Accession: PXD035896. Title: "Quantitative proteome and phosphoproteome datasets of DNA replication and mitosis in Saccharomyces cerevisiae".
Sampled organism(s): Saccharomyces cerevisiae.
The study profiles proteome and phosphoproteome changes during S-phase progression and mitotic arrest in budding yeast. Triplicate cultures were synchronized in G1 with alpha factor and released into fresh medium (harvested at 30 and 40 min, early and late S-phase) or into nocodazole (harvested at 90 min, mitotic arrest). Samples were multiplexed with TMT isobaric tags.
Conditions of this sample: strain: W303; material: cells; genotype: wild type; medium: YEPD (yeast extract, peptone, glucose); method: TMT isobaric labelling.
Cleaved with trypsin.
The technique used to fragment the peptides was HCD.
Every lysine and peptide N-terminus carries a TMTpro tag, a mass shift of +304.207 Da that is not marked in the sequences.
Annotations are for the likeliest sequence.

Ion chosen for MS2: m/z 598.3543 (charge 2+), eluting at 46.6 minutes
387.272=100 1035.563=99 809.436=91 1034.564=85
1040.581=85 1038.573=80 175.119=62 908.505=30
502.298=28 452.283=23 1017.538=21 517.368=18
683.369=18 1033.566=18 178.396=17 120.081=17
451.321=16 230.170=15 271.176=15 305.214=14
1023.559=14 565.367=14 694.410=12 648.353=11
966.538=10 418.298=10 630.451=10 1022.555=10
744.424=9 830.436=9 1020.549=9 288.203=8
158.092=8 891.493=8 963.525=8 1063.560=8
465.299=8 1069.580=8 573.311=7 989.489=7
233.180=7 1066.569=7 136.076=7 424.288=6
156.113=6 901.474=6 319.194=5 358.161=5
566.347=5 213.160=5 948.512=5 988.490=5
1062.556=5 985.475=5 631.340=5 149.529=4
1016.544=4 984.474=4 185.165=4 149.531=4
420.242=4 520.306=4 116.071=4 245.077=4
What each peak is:
y(1) +R 175.119
y(2) +L 288.203
y(3) +V 387.272
y(4) +D 502.298
y(5) +E 631.340
y(6) +I 744.424
b(1) +F 452.283
b(2) +I 565.367
b(3) +E 694.410
b(4) +D 809.436
b(5) +V 908.505
y(1)-NH3 158.092
y(2)-NH3 271.176
a(1) 424.288
internal-IED 358.161
immonium F 120.081
cleaved tag 305.214
Candidate: FIEDVLR
How sure: 99%
Alternatives: n/a
Theoretical neutral mass: 1194.6933 Da
Mass error: +0.6 ppm
Share of listed intensity explained: 38%
Backbone bonds with an ion: 6 of 6
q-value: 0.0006
Protein match: Myosin light chain 1 (MLC1, P53141)
Stretches of unproven order: none